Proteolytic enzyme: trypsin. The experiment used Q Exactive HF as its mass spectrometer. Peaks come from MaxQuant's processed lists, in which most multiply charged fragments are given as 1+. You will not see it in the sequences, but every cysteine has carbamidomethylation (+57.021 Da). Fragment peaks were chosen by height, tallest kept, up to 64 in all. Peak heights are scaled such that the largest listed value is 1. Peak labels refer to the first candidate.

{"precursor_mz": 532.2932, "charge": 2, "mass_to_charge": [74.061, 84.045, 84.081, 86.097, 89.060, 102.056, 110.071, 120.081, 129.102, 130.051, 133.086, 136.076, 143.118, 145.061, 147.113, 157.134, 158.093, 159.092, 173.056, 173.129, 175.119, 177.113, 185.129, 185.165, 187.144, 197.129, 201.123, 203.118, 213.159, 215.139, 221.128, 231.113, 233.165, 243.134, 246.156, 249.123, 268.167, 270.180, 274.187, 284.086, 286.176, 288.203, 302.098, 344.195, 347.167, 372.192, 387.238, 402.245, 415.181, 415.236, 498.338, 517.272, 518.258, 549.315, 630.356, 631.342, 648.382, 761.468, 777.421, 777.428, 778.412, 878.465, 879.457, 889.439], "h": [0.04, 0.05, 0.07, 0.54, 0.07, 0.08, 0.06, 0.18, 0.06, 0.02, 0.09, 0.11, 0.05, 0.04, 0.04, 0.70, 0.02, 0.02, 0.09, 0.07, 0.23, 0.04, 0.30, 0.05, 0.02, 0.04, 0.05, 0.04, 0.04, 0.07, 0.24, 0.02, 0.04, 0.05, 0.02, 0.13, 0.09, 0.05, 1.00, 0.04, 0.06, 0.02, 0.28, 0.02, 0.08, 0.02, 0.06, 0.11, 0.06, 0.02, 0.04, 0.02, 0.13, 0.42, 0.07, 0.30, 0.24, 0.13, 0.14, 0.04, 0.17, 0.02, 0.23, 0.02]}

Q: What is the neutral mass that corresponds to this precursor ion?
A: Subtract 1.00728 from the m/z and multiply the result by 2: 1062.572 Da.

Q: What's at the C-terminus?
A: That is arginine (R).

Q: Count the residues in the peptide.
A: Peptide length = 9 residues.

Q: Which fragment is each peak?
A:
y1	175.119
y2	274.187
y4	518.258
y5	631.342
y6	778.412
y7	879.457
b2	185.129
b3	286.176
y1-NH3	158.093
y3-NH3	372.192
b3-H2O	268.167
b4-H2O	415.236
a2	157.134
internal-LT-CO	187.144
internal-LT-H2O	197.129
internal-LT	215.139
internal-TF-CO	221.128
internal-TF-H2O	231.113
internal-LE	243.134
internal-TF	249.123
immonium T	74.061
immonium E-H2O	84.045
immonium L/I	86.097
immonium E	102.056
immonium F	120.081

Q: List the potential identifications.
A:
1. ALTFLEN[Deamidated]VR (very high, 99%)